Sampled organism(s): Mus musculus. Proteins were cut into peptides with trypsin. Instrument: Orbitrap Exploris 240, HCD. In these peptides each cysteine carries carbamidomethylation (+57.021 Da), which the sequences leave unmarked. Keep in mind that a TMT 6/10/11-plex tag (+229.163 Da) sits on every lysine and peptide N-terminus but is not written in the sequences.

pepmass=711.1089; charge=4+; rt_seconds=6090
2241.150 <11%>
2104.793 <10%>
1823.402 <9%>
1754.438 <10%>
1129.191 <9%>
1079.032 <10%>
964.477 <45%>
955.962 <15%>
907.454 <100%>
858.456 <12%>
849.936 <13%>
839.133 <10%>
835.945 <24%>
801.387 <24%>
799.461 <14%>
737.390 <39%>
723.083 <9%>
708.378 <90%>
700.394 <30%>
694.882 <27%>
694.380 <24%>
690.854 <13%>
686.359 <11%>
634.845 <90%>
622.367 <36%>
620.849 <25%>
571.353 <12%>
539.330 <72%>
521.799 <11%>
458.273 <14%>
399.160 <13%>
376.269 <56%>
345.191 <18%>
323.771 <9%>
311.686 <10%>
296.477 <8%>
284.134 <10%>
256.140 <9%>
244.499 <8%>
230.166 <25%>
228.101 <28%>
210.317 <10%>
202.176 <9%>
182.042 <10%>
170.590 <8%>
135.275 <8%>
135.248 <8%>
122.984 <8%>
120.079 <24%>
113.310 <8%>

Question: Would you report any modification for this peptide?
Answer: Yes, this peptide has deamidation on Q4 and oxidation on M17.

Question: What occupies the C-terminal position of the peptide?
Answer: It is lysine (K).

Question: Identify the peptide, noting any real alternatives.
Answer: DLLQ(deam)VSRPEFPWDNIDM(ox)YK
Estimated confidence: 99%
Could also be: nothing close

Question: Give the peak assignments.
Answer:
120.079: imm. F
230.166: intact tag
256.140: internal-PW-CO
284.134: internal-PW
345.191: b1
376.269: y1
399.160: internal-PWD
458.273: b2
521.799: b7^2+
539.330: y2
571.353: b3
622.367: y3-CH4SO
634.845: b9^2+
686.359: y3
700.394: b4
708.378: b10^2+
737.390: y4-CH4SO
799.461: b5
801.387: y4
849.936: b12^2+
907.454: b13^2+
955.962: b14-NH3^2+
964.477: b14^2+

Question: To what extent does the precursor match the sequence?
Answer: m/z (calc) = 711.1188; error = -13.9 ppm.

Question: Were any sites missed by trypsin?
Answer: None present.

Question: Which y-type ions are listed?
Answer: y1, y2, y3 and y4.

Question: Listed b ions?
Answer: b1, b2, b3, b4, b5, b7, b9, b10, b12, b13 and b14.